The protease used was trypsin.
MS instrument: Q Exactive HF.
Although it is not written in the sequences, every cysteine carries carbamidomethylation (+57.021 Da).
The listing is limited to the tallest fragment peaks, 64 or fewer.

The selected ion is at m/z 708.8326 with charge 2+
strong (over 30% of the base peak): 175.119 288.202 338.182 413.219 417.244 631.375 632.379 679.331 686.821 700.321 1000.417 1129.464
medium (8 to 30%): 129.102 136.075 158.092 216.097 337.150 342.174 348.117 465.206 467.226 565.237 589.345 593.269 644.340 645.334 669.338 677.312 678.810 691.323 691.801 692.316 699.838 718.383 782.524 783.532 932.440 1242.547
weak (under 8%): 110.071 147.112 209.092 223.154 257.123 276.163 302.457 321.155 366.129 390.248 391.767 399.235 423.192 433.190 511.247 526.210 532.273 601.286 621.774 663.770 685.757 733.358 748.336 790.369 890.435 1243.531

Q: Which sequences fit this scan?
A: TNFNDRHDEIR (0.99)

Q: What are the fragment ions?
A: 110.071 imm. H, 158.092 y1-NH3, 175.119 y1, 216.097 b2, 288.202 y2, 399.235 y3-H2O, 413.219 y6 2+, 417.244 y3, 532.273 y4, 565.237 b9 2+, 601.286 y9 2+, 621.774 b10 2+, 700.321 precursor-NH3 2+, 748.336 b6, 1000.417 b8, 1129.464 b9, 1242.547 b10

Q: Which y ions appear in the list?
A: y1, y2, y3, y4, y6 and y9.

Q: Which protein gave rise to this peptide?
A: 60S ribosomal protein L7a (A0A7M6UVP5), residues 226 to 236.

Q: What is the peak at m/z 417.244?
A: That peak, m/z 417.244, is y3: the last 3 residues (EIR), charge 1+.

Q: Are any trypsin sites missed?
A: 1 skipped, after R6.